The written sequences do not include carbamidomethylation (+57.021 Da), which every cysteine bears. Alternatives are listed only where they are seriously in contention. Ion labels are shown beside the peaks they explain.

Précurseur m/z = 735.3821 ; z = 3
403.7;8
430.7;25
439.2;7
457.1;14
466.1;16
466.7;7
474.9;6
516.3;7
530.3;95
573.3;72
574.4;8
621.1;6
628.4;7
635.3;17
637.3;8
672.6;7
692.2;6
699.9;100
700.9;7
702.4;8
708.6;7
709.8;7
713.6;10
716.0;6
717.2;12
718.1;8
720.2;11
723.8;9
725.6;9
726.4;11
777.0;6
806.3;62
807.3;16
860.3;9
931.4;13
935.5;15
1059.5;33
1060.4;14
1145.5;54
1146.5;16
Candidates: no reliable match

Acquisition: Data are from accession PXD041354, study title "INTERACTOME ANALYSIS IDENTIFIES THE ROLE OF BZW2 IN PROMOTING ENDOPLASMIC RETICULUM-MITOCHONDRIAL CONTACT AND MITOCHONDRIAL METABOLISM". The sample under study is from Homo sapiens. Sample conditions: strain: HEK293; material: cells; genotype: stable BZW2 expression; extract: anti-FLAG immunoprecipitation. Proteolytic enzyme: trypsin. MS2 spectra: CID, acquired on Orbitrap Fusion. The fragment scans are low resolution (about ±0.5 m/z).